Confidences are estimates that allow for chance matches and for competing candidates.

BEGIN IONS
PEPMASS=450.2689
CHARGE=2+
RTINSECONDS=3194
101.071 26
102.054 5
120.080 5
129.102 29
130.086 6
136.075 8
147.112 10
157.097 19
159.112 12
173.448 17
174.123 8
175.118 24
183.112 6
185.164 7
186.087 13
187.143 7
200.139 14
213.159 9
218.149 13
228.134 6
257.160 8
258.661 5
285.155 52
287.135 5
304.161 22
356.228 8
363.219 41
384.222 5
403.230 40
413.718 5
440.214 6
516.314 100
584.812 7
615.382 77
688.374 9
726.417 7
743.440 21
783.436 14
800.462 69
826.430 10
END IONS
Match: VGQVLVER - 99%
Mods: none
Formula: C39H70N12O12
Calculated mass: 898.5236 Da
Mass error: -0.4 ppm
Explained intensity: 83%
Backbone bonds with an ion: 7 of 7
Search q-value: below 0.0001
Neutral mass: 898.523 Da
What each peak is: imm Q (101.071), imm E (102.054), a2 (129.102), b2 (157.097), y1 (175.118), int VL-CO (185.164), int GQ (186.087), int QV-CO (200.139), int VL (213.159), int QV (228.134), a3 (257.160), y4++ (258.661), b3 (285.155), y2-NH3 (287.135), y2 (304.161), a4 (356.228), y6-H2O++ (363.219), b4 (384.222), y3 (403.230), y4 (516.314), y5 (615.382), y6-NH3 (726.417), y6 (743.440), y7-NH3 (783.436), y7 (800.462)

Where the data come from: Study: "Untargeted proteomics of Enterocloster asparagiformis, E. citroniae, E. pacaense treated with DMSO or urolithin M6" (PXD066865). Study of urolithin metabolism by gut Enterocloster species. Cultures of E. asparagiformis, E. citroniae and E. pacaense were treated with urolithin M6 or DMSO vehicle, and untargeted proteomics was used to find proteins induced by the urolithin, leading to a 10-hydroxy urolithin dehydroxylase operon (uxd). Conditions of this sample: material: cell lysate; treatment: vehicle (DMSO); time: 4 h. enzyme=trypsin. Spectrometer: Orbitrap Fusion.